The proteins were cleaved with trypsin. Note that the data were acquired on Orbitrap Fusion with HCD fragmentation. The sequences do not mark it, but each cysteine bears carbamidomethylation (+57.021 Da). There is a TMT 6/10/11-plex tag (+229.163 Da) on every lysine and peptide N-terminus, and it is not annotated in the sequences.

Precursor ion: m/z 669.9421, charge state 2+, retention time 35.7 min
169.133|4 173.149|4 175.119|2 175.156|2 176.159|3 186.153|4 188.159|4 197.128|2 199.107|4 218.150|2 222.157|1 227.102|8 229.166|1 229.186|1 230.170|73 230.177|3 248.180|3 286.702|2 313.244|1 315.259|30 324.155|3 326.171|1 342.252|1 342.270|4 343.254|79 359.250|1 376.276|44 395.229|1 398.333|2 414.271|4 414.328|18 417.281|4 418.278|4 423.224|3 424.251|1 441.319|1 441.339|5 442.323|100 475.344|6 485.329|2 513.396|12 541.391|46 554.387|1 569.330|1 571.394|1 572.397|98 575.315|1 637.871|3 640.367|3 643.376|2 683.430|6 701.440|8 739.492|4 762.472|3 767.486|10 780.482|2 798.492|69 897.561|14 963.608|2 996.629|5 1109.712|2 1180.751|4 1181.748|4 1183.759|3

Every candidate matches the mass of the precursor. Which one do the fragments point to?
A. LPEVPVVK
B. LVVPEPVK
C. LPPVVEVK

B; LVVPEPVK. Matches (b and y ions) = 5 for A, 12 for B and 5 for C.

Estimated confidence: near certain, 99%
Labelled peaks:
169.13	int(VP-CO)
197.13	int(VP)
199.11	int(PE-CO)
227.10	int(PE)
230.17	cleaved tag
315.26	a1
324.16	int(PEP)
326.17	int(VPE)
343.25	b1
359.25	y1-NH3
376.28	y1
414.33	a2
423.22	int(VPEP)
442.32	b2
475.34	y2
513.40	a3
541.39	b3
554.39	y3-H2O
572.40	y3
683.43	y4-H2O
701.44	y4
739.49	a5
767.49	b5
780.48	y5-H2O
798.49	y5
897.56	y6
963.61	b7
996.63	y7